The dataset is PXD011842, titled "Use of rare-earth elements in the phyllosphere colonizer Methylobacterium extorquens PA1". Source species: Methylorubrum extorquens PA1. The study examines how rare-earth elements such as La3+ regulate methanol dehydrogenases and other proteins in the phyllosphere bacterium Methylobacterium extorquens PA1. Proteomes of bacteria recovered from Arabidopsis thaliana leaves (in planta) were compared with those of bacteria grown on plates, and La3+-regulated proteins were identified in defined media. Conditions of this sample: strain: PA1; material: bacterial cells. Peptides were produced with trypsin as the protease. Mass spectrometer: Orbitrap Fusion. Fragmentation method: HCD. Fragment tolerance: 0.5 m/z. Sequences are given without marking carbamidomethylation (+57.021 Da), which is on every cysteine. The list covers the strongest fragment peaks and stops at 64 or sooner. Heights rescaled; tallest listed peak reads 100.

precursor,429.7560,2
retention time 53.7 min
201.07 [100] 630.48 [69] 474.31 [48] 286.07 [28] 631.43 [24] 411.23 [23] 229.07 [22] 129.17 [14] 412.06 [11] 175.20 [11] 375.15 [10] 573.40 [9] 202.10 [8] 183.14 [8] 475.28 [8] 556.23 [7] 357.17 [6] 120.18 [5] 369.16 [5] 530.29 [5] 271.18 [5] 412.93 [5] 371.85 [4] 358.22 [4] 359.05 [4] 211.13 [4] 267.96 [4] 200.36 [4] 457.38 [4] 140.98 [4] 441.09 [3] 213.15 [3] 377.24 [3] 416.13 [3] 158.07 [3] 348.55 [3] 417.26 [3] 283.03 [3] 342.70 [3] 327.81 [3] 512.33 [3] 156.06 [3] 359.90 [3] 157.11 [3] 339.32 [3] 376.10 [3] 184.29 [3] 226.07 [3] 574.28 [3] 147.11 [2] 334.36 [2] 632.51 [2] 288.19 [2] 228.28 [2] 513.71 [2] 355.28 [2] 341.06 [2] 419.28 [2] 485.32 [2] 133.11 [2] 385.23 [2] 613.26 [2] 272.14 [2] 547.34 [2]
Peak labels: 175.20 y_1+; 201.07 a_2+; 211.13 b_2-H2O+; 229.07 b_2+; 286.07 b_3+; 288.19 y_2+; 375.15 y_3+; 376.10 y_3+ 13C; 385.23 b_4+; 474.31 y_4+; 475.28 y_4+ 13C; 573.40 y_5+; 574.28 y_5+ 13C; 630.48 y_6+; 631.43 y_6+ 13C
Hits: {"DLGVVSIR": "99%"}
Formula: C37H67N11O12
Error: +0.4 ppm
Share of listed intensity explained: 62%
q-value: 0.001